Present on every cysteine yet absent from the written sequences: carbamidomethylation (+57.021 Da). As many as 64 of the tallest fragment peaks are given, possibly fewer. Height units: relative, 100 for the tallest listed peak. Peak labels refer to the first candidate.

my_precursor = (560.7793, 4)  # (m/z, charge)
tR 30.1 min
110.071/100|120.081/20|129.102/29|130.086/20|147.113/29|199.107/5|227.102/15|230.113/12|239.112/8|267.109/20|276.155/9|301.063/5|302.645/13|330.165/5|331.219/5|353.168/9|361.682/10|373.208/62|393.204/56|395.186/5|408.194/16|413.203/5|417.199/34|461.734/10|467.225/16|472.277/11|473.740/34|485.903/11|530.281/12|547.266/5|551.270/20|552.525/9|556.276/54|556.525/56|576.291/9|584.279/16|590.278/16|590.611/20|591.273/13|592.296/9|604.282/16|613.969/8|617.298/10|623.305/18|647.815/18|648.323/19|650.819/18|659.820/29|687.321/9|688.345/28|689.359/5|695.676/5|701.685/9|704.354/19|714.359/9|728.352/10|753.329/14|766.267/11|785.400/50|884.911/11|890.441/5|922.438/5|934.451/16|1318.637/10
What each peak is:
147.113  y1
276.155  y2
373.208  y3
472.277  y4
688.345  y6
785.400  y7
393.204  y7++
461.734  y8++
591.273  y11++
647.815  y12++
704.354  y13++
701.685  y19+++
267.109  b2
467.225  b4
604.282  b5
302.645  b5++
353.168  b6++
417.199  b7++
473.740  b8++
530.281  b9++
1318.637  b12
659.820  b12++
728.352  b13++
485.903  b13+++
547.266  b15+++
884.911  b16++
590.278  b16+++
934.451  b17++
623.305  b17+++
129.102  y1-H2O
130.086  y1-NH3
687.321  b6-H2O
408.194  b7-H2O++
650.819  b12-H2O++
239.112  a2
576.291  a5
556.276  p-H2O++++
556.525  p-NH3++++
199.107  internal-PE-CO
227.102  internal-PE
230.113  internal-TQ
330.165  internal-ETV
413.203  internal-PSEV
110.071  H immonium
590.611  b16+++ isotope
648.323  y12++ isotope
Match: HETVHTQLLGSDHPSEVPEK
Assignment confidence: confident, 99%
PTMs: none
Elemental formula: C96H150N28O34
Matched intensity: 85%
From protein: Zinc finger FYVE domain-containing protein 1 (ZFYVE1, Q9HBF4)
Taxon: Homo sapiens
Neutral mass: 2239.088 Da
Residues whose order the peaks leave open: T3-V4, G10-D12

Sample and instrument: The material is from Homo sapiens. Fragment ions were generated by HCD.